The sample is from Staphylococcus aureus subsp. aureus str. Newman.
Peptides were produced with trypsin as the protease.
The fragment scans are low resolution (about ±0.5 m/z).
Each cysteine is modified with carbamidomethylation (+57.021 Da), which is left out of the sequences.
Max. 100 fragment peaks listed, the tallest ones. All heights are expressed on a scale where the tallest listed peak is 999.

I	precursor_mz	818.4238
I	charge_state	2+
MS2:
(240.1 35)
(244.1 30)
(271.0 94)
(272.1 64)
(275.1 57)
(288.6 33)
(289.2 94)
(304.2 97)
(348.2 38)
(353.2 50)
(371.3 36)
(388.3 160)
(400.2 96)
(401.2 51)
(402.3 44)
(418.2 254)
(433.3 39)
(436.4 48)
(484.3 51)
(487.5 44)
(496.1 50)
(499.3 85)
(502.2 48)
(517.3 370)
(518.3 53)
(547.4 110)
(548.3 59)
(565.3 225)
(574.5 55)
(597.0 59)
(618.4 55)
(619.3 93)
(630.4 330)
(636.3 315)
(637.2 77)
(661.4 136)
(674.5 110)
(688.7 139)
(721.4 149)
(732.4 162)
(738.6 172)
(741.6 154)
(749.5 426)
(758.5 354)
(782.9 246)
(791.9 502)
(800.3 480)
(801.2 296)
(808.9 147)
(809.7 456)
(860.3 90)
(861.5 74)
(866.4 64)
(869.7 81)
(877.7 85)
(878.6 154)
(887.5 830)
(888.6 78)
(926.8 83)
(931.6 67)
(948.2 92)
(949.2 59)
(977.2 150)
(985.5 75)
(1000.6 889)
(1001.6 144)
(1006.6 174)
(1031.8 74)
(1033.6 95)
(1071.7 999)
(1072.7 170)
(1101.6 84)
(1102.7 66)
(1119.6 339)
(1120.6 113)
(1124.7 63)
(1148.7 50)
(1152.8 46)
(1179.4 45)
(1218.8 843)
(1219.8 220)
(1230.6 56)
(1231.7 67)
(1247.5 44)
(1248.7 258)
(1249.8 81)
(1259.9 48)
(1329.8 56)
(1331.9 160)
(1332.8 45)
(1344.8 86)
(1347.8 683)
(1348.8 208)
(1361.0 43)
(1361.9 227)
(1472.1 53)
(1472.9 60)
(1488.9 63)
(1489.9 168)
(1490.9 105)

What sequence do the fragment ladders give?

A neutral mass of 1634.833 Da follows from the precursor at m/z 818.4238 with charge 2+.

The y series is read from the C-terminus and starts from water plus a proton (19.018):
y2 275.1: +256.1 = possibly K/Q + K/Q
y3 388.3: +113.2 = L/I
y4 517.3: +129.0 = E
y5 630.4: +113.1 = L/I
y6 758.5: +128.1 = K/Q
y7 887.5: +129.0 = E
y8 1000.6: +113.1 = L/I
y9 1071.7: +71.1 = A
y10 1218.8: +147.1 = F
y11 1347.8: +129.0 = E
Mass difference, last y ion to MH+: 288.0 = a gap that could be C(+57.02) + K/Q

b ladder (N-terminus first), start = proton (1.007):
b2 289.2: +288.2 = a gap that could be C(+57.02) + K/Q
b3 418.2: +129.0 = E
b4 565.3: +147.1 = F
b5 636.3: +71.0 = A
b6 749.5: +113.2 = L/I
b7 878.6: +129.1 = E
b8 1006.6: +128.0 = K/Q
b9 1119.6: +113.0 = L/I
b10 1248.7: +129.1 = E
b11 1361.9: +113.2 = L/I
b12 1489.9: +128.0 = K/Q
What remains between the final b ion and the whole peptide (MH+, less water)? 127.9 = K/Q

Sequence with mass gaps: [288.2]EFALE(K/Q)LEL(K/Q)(K/Q). L = Leu or Ile.

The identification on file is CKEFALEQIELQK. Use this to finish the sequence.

The gap of 288.2 is C(+57.02)K, calculated 288.126.
Total: 1634.834 Da calculated, 1634.833 Da from the precursor.

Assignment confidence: almost certain
Peak labels:
| m/z | ion |
|---|---|
| 1071.7 | y9 |
| 1000.6 | y8 |
| 1218.8 | y10 |
| 887.5 | y7 |
| 1347.8 | y11 |
| 809.7 | parent-H2O^2+ |
| 749.5 | b6 |
| 517.3 | y4 |
| 758.5 | y6 |
| 1119.6 | b9 |
| 630.4 | y5 |
| 636.3 | b5 |
| 1248.7 | b10 |
| 418.2 | b3 |
| 1361.9 | b11 |
| 565.3 | b4 |
| 1219.8 | y10 M+1 |
| 1348.8 | y11 M+1 |
| 1006.6 | b8 |
| 738.6 | y12^2+ |
| 1072.7 | y9 M+1 |
| 1489.9 | b12 |
| 732.4 | b6-NH3 |
| 388.3 | y3 |
| 878.6 | b7 |
| 741.6 | y6-NH3 |
| 721.4 | a6 |
| 1001.6 | y8 M+1 |
| 1120.6 | b9 M+1 |
| 547.4 | b4-H2O |
| 674.5 | y11^2+ |
| 1490.9 | b12 M+1 |
| 400.2 | b3-H2O |
| 289.2 | b2 |
| 619.3 | b5-NH3 |
| 1344.8 | b11-NH3 |
| 499.3 | y4-H2O |
| 1101.6 | b9-H2O |
| 1249.8 | b10 M+1 |
| 888.6 | y7 M+1 |
| 637.2 | b5 M+1 |
| 1231.7 | b10-NH3 |
| 275.1 | y2 |
| 1329.8 | y11-H2O |
| 1230.6 | b10-H2O |
| 618.4 | b5-H2O |
| 518.3 | y4 M+1 |
| 371.3 | y3-NH3 |